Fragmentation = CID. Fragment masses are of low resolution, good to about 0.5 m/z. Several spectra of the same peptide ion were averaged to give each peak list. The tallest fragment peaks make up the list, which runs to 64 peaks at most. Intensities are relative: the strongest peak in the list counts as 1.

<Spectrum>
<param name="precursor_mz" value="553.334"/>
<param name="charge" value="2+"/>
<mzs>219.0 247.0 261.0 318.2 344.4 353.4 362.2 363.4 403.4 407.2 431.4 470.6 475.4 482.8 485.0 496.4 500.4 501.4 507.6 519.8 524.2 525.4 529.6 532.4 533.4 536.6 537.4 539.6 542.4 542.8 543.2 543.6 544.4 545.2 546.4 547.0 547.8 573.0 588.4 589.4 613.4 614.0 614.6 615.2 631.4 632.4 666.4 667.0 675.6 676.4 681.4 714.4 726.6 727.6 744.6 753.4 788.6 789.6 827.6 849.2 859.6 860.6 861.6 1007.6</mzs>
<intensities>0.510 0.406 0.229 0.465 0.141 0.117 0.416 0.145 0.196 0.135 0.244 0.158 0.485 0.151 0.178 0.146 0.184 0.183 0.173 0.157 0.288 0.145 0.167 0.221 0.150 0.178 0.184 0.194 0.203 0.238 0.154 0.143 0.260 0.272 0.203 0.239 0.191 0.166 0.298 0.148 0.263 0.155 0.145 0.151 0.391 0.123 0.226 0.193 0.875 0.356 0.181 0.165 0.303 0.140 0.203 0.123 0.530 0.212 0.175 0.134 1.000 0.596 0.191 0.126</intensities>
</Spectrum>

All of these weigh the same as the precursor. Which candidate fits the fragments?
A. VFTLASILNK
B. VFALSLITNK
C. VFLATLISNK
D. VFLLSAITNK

Answer: B (VFALSLITNK).

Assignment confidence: very high, 99%
Ions assigned: y8 859.6, y6 675.6, y8 13C 860.6, y7 788.6, a2 219.0, y4 475.4, b3 318.2, y3 362.2, b2 247.0, b6 631.4, y6 13C 676.4, y5 588.4, b6-H2O 613.4, p-H2O++ 544.4, b4 431.4, y2 261.0, y7 13C 789.6, b7 744.6, b5-H2O 500.4, b8-H2O 827.6, y5 13C 589.4, y3 13C 363.4, b6 13C 632.4